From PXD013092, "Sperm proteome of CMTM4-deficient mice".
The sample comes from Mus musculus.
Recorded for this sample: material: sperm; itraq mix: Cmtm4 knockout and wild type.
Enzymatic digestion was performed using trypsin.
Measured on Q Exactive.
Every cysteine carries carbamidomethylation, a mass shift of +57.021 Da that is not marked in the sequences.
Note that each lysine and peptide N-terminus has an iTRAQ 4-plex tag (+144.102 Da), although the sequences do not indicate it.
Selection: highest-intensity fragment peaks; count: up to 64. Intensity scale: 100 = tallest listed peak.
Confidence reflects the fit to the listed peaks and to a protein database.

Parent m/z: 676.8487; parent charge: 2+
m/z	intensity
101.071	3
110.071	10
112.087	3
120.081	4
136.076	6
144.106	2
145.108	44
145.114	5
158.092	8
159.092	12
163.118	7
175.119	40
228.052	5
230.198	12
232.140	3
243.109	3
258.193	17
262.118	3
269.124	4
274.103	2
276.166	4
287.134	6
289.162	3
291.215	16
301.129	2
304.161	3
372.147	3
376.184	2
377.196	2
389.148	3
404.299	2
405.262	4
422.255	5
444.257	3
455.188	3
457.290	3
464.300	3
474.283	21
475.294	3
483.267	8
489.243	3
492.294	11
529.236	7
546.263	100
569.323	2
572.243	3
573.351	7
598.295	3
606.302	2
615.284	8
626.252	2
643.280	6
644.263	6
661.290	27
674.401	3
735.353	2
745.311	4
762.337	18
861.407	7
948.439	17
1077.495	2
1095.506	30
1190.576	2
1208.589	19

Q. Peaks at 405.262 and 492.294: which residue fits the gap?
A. Peak-to-peak difference 87.032; matches serine (S), residue mass 87.032.

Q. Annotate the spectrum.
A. y1 +R = 175.119, y2 +E = 304.161, y4 +GQ = 489.243, y5 +G = 546.263, y6 +N[+0.9840] = 661.290, y7 +T = 762.337, y8 +V = 861.407, y9 +S = 948.439, y10 +F = 1095.506, b1 +I = 258.193, b2 +F = 405.262, b3 +S = 492.294, y1-NH3 = 158.092, y2-NH3 = 287.134, y5-NH3 = 529.236, y6-H2O = 643.280, y6-NH3 = 644.263, y7-NH3 = 745.311, y10-H2O = 1077.495, b3-H2O = 474.283, b4-H2O = 573.351, b5-H2O = 674.401, a1 = 230.198, a3 = 464.300, internal-GGQ = 243.109, internal-TN[+0.9840]G = 274.103, Q immonium = 101.071, R-NH3 immonium = 112.087, F immonium = 120.081, tag ion = 145.108

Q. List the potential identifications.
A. IFSVTN[+0.9840]GGQER - 0.99

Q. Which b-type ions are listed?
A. b1, b2 and b3.

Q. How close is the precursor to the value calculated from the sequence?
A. The error is -1.9 ppm, given a calculated m/z of 676.8500.